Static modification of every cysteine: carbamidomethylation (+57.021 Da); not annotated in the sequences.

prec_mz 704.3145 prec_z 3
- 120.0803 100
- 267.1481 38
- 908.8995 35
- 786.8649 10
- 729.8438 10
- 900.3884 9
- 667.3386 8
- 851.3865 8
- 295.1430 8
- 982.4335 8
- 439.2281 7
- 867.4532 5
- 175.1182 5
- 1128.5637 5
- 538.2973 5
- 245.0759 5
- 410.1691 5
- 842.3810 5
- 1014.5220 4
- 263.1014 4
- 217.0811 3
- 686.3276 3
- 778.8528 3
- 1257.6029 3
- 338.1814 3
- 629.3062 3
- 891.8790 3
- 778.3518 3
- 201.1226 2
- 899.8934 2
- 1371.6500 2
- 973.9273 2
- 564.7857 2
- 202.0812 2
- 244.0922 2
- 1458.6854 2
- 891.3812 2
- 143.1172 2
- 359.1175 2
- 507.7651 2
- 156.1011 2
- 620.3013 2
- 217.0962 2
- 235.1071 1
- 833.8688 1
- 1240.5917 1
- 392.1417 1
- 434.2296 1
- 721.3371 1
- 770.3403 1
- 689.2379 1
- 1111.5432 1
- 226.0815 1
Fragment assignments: nothing assigned
Top hit: not identified
Observed mass: 2109.922 Da

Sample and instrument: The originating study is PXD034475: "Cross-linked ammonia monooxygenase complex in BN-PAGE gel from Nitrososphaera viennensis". Origin (species): Nitrososphaera viennensis EN76. Recorded for this sample: strain: EN76; material: membrane protein complex (ammonia monooxygenase band); treatment: DSSO cross-linking; medium: freshwater medium with ammonium chloride and pyruvate, continuous culture; extract: DDM membrane extract, BN-PAGE band 7. Protease used: trypsin. Run on Q Exactive HF, fragmented with HCD.